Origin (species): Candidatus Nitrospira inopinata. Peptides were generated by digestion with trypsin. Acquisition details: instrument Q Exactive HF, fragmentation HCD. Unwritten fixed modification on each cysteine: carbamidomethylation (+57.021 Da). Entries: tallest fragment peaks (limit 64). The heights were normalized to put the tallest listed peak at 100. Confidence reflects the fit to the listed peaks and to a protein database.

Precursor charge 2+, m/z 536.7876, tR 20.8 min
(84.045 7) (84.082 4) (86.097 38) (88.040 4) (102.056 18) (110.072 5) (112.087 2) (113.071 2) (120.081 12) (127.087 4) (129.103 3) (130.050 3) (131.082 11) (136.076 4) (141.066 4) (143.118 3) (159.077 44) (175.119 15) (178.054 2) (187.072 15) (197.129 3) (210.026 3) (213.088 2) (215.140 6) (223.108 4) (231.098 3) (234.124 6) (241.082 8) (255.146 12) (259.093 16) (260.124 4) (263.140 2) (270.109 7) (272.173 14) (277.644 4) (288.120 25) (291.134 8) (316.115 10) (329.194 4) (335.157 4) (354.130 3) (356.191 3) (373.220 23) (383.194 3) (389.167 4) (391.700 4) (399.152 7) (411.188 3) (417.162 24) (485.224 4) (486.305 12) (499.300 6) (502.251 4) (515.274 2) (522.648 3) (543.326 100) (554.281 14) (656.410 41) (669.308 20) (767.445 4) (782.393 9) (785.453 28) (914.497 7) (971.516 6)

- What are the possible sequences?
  {"TGEEIGITPR": "99%"}

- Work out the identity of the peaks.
  543.326 y5+
159.077 b2+
656.410 y6+
86.097 L/I immonium
785.453 y7+
288.120 b3+
417.162 b4+
373.220 y3+
102.056 E immonium
259.093 internal-EE
187.072 internal-GE
175.119 y1+
272.173 y2+
255.146 y2-NH3+
486.305 y4+
131.082 a2+
316.115 internal-GEE
241.082 internal-EE-H2O
399.152 b4-H2O+
270.109 b3-H2O+
84.045 E-H2O immonium
914.497 y8+
971.516 y9+
215.140 internal-IT
141.066 b2-H2O+
767.445 y7-H2O+
260.124 a3+
389.167 a4+
231.098 internal-EE-CO
197.129 internal-IT-H2O
356.191 y3-NH3+
112.087 R-NH3 immonium

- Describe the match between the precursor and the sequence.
  The calculated m/z comes out at 536.7853, for an error of +4.3 ppm.

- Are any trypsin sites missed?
  No, none.